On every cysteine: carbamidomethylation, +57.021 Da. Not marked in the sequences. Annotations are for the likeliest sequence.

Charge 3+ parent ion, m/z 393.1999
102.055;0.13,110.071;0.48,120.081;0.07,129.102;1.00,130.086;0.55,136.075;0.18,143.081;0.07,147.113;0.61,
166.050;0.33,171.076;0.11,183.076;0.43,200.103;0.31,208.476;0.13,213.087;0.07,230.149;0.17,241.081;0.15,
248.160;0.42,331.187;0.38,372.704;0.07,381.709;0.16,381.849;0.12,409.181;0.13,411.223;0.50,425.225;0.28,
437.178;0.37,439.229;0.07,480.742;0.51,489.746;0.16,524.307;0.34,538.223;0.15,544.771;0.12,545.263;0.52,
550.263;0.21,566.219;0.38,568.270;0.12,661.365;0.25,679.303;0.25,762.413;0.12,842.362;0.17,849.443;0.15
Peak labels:
147.113: y1
248.160: y2
411.223: y3
524.307: y4
661.365: y5
331.187: y5++
762.413: y6
381.709: y6++
849.443: y7
425.225: y7++
489.746: y8++
200.103: b2
129.102: y1-H2O
130.086: y1-NH3
230.149: y2-H2O
372.704: y6-H2O++
480.742: y8-H2O++
544.771: y9-H2O++
545.263: y9-NH3++
183.076: b2-NH3
439.229: internal-STHI
102.055: Imm-E
110.071: Imm-H
136.075: Imm-Y
Top candidate: AQESTHIYTK
Reliability: 0.99
Elemental formula: C51H80N14O18; Calculated mass: 1176.5775 Da; Precursor mass error: +0.3 ppm; Intensity explained: 74%; Source protein: Sulfite oxidase, mitochondrial (SUOX, P51687); Residues: 78-87; Protein's organism: Homo sapiens; Peptide ends: one end was not made by the enzyme

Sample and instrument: Taxonomy: Homo sapiens. Sample details: material: right atrium biopsy; clinical group: mitral valve regurgitation; fraction: 1. Cleavage enzyme: trypsin. Peptides were fragmented with HCD and the spectra were recorded on Q Exactive.